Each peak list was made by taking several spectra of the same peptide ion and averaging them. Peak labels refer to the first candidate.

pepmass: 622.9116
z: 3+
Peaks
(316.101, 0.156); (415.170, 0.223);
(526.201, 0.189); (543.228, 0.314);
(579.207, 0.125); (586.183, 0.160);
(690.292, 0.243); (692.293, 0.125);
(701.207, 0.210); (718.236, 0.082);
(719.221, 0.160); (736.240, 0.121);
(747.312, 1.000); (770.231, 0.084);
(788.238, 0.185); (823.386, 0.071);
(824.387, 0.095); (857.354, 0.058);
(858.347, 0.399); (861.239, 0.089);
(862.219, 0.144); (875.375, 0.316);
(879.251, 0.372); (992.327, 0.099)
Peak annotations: 747.312 y6, 858.347 y7-17, 879.251 b7, 875.375 y7, 543.228 y4, 690.292 y5, 415.170 y3, 701.207 b6-18, 526.201 y4-17, 719.221 b6, 586.183 b5-18, 316.101 y2, 862.219 b7-17, 992.327 b8, 861.239 b7-18
Best hit: EAENC(+57.02)DC(+57.02)LQGFQVC(+57.02)H
Estimated confidence: confident, 99%
Modified residues: carbamidomethylation on C5, carbamidomethylation on C7 and carbamidomethylation on C14
Molecular formula: C74H111N23O28S3
Calculated monoisotopic mass: 1865.7131 Da
Bonds covered: 8 of 14
Residues whose order the peaks leave open: E1-D6, C14-H15

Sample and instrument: In terms of species, the sample is from Zea mays. Dissociation method: CID.